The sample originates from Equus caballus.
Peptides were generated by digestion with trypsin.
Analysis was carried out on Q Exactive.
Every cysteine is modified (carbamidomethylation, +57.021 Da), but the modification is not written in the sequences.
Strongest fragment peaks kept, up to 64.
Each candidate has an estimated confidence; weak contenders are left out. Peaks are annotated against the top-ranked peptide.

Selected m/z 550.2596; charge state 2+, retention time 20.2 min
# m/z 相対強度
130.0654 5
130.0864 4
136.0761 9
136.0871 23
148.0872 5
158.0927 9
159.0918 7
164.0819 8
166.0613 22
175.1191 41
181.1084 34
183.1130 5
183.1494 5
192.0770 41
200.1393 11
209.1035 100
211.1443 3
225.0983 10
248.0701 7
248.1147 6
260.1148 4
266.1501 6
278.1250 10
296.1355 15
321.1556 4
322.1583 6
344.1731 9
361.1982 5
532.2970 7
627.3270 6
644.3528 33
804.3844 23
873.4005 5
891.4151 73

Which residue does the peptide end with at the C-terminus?
The residue is arginine (R).

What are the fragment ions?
{"158.0927": "y(1)-NH3", "159.0918": "imm. W", "175.1191": "y(1)", "181.1084": "a(2)", "209.1035": "b(2)", "225.0983": "int(HS)", "248.0701": "int(SC)", "278.1250": "b(3)-H2O", "296.1355": "b(3)", "344.1731": "y(2)-NH3", "361.1982": "y(2)", "627.3270": "y(5)-NH3", "644.3528": "y(5)", "804.3844": "y(6)", "873.4005": "y(7)-H2O", "891.4151": "y(7)"}

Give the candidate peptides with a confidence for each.
AHSCPSVWR (0.99)

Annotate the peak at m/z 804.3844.
The peak at m/z 804.3844 comes from y(6), that is, the last 6 residues (CPSVWR), charge 1+.

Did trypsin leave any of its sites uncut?
It has none.

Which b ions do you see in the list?
b2 and b3.